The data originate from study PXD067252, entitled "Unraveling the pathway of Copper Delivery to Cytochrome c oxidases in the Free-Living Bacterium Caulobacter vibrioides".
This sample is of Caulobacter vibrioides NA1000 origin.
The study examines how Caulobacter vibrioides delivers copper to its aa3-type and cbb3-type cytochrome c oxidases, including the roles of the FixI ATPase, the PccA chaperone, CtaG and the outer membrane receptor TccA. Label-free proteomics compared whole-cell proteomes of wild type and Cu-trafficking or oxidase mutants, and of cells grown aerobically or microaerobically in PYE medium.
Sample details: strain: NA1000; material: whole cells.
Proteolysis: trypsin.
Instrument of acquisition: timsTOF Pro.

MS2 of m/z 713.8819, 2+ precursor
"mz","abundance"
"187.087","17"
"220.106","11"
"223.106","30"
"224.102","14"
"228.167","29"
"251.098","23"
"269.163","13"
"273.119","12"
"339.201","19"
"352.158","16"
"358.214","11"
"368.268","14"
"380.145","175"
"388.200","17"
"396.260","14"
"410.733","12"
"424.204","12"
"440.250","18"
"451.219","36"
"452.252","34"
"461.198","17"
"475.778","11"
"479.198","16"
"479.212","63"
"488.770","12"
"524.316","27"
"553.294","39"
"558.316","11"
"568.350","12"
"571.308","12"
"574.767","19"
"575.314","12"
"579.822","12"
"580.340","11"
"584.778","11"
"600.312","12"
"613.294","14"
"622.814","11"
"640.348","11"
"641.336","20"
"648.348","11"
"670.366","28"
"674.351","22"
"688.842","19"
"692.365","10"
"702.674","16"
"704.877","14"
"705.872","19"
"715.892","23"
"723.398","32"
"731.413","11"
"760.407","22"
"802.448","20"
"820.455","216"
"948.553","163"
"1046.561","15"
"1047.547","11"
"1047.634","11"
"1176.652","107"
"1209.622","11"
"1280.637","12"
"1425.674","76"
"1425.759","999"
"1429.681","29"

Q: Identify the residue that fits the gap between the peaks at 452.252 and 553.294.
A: Here the gap is 101.042, a match for threonine (T) with its residue mass of 101.048.

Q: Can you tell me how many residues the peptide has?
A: A total of 13 residues.

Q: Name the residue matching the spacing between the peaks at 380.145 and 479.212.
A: The two peaks differ by 99.067; this matches valine (V), residue mass 99.068.

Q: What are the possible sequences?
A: SYEVKPGLTAYAK
Est. probability: 0.99

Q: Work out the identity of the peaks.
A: 452.252 (y4); 553.294 (y5); 723.398 (y7); 820.455 (y8); 410.733 (y8(2+)); 948.553 (y9); 1047.634 (y10); 524.316 (y10(2+)); 1176.652 (y11); 670.366 (y12(2+)); 251.098 (b2); 380.145 (b3); 479.212 (b4); 1046.561 (b10); 1209.622 (b11); 1280.637 (b12); 802.448 (y8-H2O); 579.822 (y11-H2O(2+)); 461.198 (b4-H2O); 223.106 (a2); 451.219 (a4); 704.877 (precursor-H2O(2+)); 396.260 (int(KPGL)); 440.250 (int(PGLTA))

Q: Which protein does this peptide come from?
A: TonB-dependent receptor (CCNA_02910, A0A0H3CBS1), residues 320 to 332.

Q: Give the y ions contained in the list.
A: y4, y5, y7, y8, y9, y10, y11 and y12.